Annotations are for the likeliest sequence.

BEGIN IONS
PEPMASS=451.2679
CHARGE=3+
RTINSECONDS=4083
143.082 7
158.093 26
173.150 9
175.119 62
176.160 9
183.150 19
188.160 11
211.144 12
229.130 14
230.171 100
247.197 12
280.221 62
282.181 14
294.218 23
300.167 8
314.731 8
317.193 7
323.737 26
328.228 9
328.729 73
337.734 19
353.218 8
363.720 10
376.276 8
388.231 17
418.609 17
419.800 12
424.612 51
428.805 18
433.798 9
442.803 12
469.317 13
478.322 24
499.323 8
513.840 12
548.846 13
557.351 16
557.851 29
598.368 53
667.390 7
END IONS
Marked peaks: 158.093: y1-NH3+, 175.119: y1+, 229.130: y2-NH3+, 230.171: intact tag, 282.181: internal PIA, 294.218: b1++, 300.167: y3-NH3+, 317.193: y3+, 328.729: b2-H3PO4++, 353.218: internal PIAA, 388.231: y4+, 418.609: parent-H3PO4+++, 433.798: b4-H3PO4++, 469.317: b5-H3PO4++, 598.368: y6+, 667.390: y7-H3PO4+
Match: (+229.16)-K(+229.16)S(+79.97)PIAAAR (confident, 99%)
Modified residues: a TMT 6/10/11-plex tag on the N-terminus, a TMT 6/10/11-plex tag on K1 and phosphorylation on S2
Precursor error: +2.1 ppm
Matched intensity: 52%
Backbone bonds with an ion: 5 of 7
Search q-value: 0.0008
Source protein: SH3 and multiple ankyrin repeat domains protein 3 (Shank3, Q4ACU6)
Location: 1528-1535
Protein's organism: Mus musculus
Residues whose order the peaks leave open: P3-I4

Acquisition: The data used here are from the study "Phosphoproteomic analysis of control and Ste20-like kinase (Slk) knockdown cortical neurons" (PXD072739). The material is from Mus musculus. Neurons lysed in SDS buffer with phosphatase inhibitors, lyophilized, trypsin digested, TMT10plex labelled, pooled, phosphopeptide enriched, fractionated by hydrophilic ion chromatography, analysed by nano LC-MS/MS on a Q Exactive. Sample details: material: cultured cortical neurons; time: 14-15 days in vitro; medium: Basal Medium Eagle with B-27, FBS, glucose, L-glutamine; extract: phosphopeptide enrichment; mixed conditions: control vector (channels 126-128C) and Slk knockdown shRNA (channels 129N-131). The enzyme used for digestion was trypsin. Mass spectrometer: Q Exactive. Fragmentation method: HCD.